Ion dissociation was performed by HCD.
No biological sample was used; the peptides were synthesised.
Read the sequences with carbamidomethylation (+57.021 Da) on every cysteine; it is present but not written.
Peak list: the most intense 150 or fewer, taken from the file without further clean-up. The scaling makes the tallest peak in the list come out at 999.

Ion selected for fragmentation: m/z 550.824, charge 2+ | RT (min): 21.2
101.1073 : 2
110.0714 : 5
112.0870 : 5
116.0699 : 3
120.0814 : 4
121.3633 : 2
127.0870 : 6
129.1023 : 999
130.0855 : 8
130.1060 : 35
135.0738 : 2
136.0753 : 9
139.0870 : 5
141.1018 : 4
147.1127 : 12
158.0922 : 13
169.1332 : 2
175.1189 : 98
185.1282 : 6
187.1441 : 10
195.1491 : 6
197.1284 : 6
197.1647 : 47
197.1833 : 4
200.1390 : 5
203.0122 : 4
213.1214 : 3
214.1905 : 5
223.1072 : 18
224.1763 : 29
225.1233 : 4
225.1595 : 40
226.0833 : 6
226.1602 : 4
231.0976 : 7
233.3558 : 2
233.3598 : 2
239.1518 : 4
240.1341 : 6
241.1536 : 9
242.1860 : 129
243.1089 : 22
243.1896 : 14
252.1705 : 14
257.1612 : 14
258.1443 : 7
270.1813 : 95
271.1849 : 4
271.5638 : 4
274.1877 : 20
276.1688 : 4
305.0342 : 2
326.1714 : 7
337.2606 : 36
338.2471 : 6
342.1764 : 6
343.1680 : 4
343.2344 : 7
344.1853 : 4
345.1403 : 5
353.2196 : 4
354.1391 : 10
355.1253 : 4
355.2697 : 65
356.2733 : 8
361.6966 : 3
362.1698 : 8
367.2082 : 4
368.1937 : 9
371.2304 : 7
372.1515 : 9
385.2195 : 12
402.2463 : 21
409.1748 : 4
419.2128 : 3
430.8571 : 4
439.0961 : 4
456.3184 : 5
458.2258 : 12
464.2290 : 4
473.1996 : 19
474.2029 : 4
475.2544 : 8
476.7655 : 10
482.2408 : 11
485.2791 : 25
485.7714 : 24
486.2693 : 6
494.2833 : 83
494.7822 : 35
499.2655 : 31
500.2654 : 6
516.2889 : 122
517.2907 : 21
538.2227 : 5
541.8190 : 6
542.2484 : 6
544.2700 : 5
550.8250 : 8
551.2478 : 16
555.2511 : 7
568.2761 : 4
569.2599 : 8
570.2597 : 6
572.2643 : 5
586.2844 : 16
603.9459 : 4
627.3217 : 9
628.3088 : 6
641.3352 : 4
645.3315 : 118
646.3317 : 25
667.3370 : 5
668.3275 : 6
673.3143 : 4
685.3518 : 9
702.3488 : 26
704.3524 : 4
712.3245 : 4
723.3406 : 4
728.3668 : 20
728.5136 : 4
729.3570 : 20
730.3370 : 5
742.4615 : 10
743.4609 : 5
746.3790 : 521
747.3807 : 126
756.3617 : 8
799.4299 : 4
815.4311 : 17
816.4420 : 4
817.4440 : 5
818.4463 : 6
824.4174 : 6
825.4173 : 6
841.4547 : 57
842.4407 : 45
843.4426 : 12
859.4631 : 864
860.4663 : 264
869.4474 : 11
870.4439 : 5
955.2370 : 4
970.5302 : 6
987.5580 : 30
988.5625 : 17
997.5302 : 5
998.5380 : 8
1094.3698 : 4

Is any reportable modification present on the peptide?
None to report.

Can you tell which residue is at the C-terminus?
R = arginine.

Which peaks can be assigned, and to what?
175.1189: y1, 274.1877: y2, 402.2463: y3, 516.2889: y4, 645.3315: y5, 746.3790: y6, 859.4631: y7, 987.5580: y8, 494.2833: y8^2+, 242.1860: b2, 355.2697: b3, 456.3184: b4, 158.0922: y1-NH3, 257.1612: y2-NH3, 385.2195: y3-NH3, 499.2655: y4-NH3, 627.3217: y5-H2O, 628.3088: y5-NH3, 728.3668: y6-H2O, 729.3570: y6-NH3, 841.4547: y7-H2O, 842.4407: y7-NH3, 970.5302: y8-NH3, 485.2791: y8-H2O^2+, 485.7714: y8-NH3^2+, 224.1763: b2-H2O, 225.1595: b2-NH3, 337.2606: b3-H2O, 338.2471: b3-NH3, 214.1905: a2, 541.8190: precursor-H2O^2+, 550.8250: precursor^2+, 231.0976: int. TE, 243.1089: int. NQ, 342.1764: int. NQV, 343.2344: int. KLT, 345.1403: int. TEN, 354.1391: int. ENQ-H2O, 372.1515: int. ENQ, 458.2258: int. LTEN, 473.1996: int. TENQ, 101.1073: Imm-K, 112.0870: Imm-R-NH3, 226.1602: b2-NH3 iso1, 243.1896: b2 iso1, 356.2733: b3 iso1, 474.2029: int. TENQ iso1, 486.2693: y8-NH3^2+ iso1, 494.7822: y8^2+ iso1, 500.2654: y4-NH3 iso1, 517.2907: y4 iso1, 646.3317: y5 iso1, 747.3807: y6 iso1, 843.4426: y7-NH3 iso1, 860.4663: y7 iso1, 988.5625: y8 iso1

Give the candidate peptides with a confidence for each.
LKLTENQVR
Match confidence: confident, 99%

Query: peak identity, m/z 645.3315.
mz=645.3315; ion=y5; description=the last 5 residues (ENQVR), charge 1+

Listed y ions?
y1, y2, y3, y4, y5, y6, y7 and y8.

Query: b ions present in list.
b2, b3 and b4.